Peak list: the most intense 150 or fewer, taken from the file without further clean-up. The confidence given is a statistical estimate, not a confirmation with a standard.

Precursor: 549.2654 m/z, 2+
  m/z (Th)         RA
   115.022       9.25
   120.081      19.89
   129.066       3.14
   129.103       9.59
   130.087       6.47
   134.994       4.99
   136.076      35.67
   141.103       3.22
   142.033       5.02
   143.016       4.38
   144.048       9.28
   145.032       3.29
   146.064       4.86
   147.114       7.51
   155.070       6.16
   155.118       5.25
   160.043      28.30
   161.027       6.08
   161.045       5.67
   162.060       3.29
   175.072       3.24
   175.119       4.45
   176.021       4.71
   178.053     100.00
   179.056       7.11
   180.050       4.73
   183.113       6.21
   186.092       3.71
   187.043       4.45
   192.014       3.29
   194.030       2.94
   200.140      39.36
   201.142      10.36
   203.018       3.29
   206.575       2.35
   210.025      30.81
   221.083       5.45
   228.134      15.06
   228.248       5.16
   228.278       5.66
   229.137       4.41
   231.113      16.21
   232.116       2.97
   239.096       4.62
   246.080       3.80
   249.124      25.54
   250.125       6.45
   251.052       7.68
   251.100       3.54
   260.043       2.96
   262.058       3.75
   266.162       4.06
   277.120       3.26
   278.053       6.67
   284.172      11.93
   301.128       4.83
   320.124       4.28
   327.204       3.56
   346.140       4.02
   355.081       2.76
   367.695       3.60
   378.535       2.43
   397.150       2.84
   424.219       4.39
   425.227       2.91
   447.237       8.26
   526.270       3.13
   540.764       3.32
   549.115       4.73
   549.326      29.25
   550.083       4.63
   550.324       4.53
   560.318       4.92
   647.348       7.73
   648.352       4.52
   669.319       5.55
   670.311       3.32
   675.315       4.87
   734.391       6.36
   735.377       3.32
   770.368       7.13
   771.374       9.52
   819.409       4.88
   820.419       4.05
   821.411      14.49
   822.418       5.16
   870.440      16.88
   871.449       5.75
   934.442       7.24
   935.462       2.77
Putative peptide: EFSSSIYHK
Reliability: 99%
PTMs: none
Formula: C50H72N12O16
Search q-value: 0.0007
Order not fixed by the main ion series: E1-F2
Ion assignments: {"147.114": "y1", "284.172": "y2", "447.237": "y3", "560.318": "y4", "647.348": "y5", "734.391": "y6", "367.695": "y6 2+", "821.411": "y7", "277.120": "b2", "129.103": "y1-H2O", "130.087": "y1-NH3", "266.162": "y2-H2O", "346.140": "b3-H2O", "249.124": "a2", "540.764": "p-NH3 2+", "120.081": "imm. F", "136.076": "imm. Y", "250.125": "a2 isotope", "648.352": "y5 isotope", "822.418": "y7 isotope"}
Another precursor seems to contribute: NIVTGSTNYK/2 at m/z 548.79, with b2 228.134, b3 327.204, y3 424.219, y6 669.319, y7 770.368

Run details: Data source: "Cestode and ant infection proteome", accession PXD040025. The sample was sourced from Temnothorax nylanderi. Digest: trypsin. Instrument used: Q Exactive HF. Fragmentation used: HCD.